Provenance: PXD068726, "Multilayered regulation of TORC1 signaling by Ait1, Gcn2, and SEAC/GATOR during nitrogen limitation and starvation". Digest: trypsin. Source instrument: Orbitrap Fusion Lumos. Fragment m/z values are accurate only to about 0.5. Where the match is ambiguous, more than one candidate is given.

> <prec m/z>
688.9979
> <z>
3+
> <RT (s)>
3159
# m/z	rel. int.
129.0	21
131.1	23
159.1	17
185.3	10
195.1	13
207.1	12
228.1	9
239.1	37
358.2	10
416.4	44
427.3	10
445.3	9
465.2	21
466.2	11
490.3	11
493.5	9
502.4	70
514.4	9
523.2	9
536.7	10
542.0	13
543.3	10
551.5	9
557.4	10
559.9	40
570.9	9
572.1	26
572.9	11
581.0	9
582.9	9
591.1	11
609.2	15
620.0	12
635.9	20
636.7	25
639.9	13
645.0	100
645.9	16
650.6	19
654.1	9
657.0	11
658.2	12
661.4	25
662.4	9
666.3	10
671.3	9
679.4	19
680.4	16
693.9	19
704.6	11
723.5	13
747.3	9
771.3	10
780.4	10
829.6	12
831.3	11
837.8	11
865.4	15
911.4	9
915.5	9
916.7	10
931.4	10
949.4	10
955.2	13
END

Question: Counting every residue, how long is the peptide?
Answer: Its length is 17 residues.

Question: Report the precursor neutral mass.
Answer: 2063.972 Da, the result of (m/z minus 1.00728) times 3.

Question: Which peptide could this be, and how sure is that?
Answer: HTILVDPNNRQHDS(+79.97)PNK, 99%

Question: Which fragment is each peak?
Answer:
- y1-H2O, 129.0
- b2, 239.1
- y3, 358.2
- y4-H3PO4, 427.3
- b4, 465.2
- b9^2, 502.4
- b10^2, 581.0
- b6-H2O, 661.4
- b6-H2O M+1, 662.4
- b6 or y6-H3PO4, 679.4
- y11^2, 693.9

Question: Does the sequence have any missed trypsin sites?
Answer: Uncut after R10; total 1.

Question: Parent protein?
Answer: Pheromone-processing carboxypeptidase KEX1 (KEX1, P09620), residues 647 to 663.

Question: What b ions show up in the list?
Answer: b2, b4, b9 and b10.

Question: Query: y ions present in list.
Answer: y3 and y11.